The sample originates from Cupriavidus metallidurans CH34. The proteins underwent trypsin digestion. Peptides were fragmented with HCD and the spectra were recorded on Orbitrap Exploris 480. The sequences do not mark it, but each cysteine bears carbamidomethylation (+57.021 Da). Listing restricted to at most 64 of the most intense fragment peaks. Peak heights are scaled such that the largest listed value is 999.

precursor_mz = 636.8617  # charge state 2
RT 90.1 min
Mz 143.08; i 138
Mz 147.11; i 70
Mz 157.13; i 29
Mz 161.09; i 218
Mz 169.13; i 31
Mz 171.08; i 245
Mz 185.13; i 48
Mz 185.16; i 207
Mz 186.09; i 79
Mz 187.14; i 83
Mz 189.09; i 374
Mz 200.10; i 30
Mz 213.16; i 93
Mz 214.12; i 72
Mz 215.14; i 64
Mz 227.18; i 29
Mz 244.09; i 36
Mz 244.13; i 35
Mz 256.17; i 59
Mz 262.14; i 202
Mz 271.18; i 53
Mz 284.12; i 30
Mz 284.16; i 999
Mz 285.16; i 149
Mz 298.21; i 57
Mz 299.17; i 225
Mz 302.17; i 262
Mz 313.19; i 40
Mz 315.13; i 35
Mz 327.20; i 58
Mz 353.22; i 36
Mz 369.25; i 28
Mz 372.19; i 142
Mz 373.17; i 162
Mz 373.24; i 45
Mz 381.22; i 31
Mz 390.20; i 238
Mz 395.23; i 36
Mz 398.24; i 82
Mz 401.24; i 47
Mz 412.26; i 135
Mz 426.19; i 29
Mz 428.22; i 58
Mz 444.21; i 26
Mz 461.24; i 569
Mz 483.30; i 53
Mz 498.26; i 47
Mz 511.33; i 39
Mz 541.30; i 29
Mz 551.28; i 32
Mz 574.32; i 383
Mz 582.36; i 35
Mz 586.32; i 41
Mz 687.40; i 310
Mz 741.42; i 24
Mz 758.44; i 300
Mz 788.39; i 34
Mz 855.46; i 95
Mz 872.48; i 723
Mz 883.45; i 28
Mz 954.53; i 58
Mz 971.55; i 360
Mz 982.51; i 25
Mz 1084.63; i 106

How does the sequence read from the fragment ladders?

The precursor ion (m/z 636.8617, charge 2+) has a neutral mass of 1271.709 Da.

The y-ion series, read from the C-terminus, with a start of 19.018 (water plus a proton):
y1 147.11: +128.09 = K
y2 262.14: +115.03 = D
y3 390.20: +128.06 = Q
y4 461.24: +71.04 = A
y5 574.32: +113.08 = L/I
y6 687.40: +113.08 = L/I
y7 758.44: +71.04 = A
y8 872.48: +114.04 = N
y9 971.55: +99.07 = V
y10 1084.63: +113.08 = L/I
The last y ion falls 188.09 short of MH+, which corresponds to a gap consistent with S + T

Here is the b series, read from the N-terminus and starting from a proton (1.007):
b2 189.09: +188.08 = a gap consistent with S + T
b3 302.17: +113.08 = L/I
b4 401.24: +99.07 = V
b6 586.32: +185.08 = a gap consistent with A + N, or G + Q

The steps fix [188.08 Da]LVNALLAQDK, where a mass stands for residues that they leave open. L is written for L/I.

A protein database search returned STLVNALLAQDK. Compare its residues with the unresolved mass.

- ST: calculated 188.080, observed 188.08
Peptide mass: 1271.709 Da (calculated).

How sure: 0.99
Peak identities: 147.11 -> y1 | 262.14 -> y2 | 390.20 -> y3 | 461.24 -> y4 | 574.32 -> y5 | 687.40 -> y6 | 758.44 -> y7 | 872.48 -> y8 | 971.55 -> y9 | 1084.63 -> y10 | 189.09 -> b2 | 302.17 -> b3 | 401.24 -> b4 | 586.32 -> b6 | 244.13 -> y2-H2O | 372.19 -> y3-H2O | 373.17 -> y3-NH3 | 444.21 -> y4-NH3 | 855.46 -> y8-NH3 | 954.53 -> y9-NH3 | 171.08 -> b2-H2O | 284.16 -> b3-H2O | 498.26 -> b5-NH3 | 161.09 -> a2 | 373.24 -> a4 | 157.13 -> int(AL-CO) | 185.13 -> int(AL) | 185.16 -> int(LV-CO) | 186.09 -> int(NA) | 187.14 -> int(TL-CO) | 200.10 -> int(AQ) | 213.16 -> int(LV) | 214.12 -> int(VN) | 215.14 -> int(TL) | 227.18 -> int(LL) | 244.09 -> int(QD) | 298.21 -> int(ALL) | 299.17 -> int(NAL) | 313.19 -> int(LAQ) | 315.13 -> int(AQD) | 327.20 -> int(LVN) | 369.25 -> int(ALLA) | 398.24 -> int(LVNA) | 412.26 -> int(NALL) | 428.22 -> int(LAQD)